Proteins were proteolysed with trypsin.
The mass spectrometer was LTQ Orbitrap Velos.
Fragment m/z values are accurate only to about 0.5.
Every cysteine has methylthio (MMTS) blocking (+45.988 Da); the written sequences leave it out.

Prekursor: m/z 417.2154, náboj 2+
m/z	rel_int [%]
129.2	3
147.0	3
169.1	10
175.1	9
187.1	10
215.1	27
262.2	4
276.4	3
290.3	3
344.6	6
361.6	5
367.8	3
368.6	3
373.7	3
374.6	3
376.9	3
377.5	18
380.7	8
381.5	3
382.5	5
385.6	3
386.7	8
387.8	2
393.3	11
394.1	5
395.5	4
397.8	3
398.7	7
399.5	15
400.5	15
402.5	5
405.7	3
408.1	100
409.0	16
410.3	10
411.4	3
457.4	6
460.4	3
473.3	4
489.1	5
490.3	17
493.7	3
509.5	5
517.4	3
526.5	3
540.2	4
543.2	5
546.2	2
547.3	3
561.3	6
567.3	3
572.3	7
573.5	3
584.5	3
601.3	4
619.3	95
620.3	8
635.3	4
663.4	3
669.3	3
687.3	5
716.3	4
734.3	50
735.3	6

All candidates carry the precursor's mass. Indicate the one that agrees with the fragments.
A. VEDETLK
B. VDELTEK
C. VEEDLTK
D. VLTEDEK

The peptide is VDELTEK (B).

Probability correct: 99%
Fragment assignments: 147.0 = y1; 377.5 = y3; 490.3 = y4; 619.3 = y5; 734.3 = y6; 215.1 = b2; 687.3 = b6; 601.3 = y5-H2O; 716.3 = y6-H2O; 540.2 = b5-H2O; 669.3 = b6-H2O; 187.1 = a2; 408.1 = precursor-H2O++; 620.3 = y5 iso1; 735.3 = y6 iso1